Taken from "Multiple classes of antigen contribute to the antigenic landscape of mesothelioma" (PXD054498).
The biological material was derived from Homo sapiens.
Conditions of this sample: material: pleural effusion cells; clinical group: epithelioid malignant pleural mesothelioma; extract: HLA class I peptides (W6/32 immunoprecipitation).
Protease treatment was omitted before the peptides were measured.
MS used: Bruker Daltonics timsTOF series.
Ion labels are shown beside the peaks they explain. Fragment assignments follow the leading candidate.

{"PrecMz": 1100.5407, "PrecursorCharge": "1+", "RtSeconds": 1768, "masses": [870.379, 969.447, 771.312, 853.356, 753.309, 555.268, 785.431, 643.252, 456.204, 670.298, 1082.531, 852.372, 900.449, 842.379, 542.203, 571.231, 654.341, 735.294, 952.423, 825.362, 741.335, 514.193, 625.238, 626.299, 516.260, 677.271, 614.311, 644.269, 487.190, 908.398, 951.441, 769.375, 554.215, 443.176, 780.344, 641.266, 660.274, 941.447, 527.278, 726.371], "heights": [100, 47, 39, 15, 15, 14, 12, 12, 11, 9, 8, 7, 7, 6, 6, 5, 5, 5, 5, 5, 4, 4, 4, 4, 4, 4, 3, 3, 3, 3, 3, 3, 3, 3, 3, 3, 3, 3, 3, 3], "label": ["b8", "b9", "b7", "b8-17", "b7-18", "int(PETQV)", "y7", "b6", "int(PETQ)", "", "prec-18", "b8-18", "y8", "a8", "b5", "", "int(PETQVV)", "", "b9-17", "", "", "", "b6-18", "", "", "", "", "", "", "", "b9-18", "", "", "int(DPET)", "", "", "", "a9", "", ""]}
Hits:
1) AEDPETQVVL (confidence 99%)
Chemical formula: C47H77N11O19; Calculated mass: 1099.5397 Da; Explained intensity: 80%; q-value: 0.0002; Precursor neutral mass: 1099.533 Da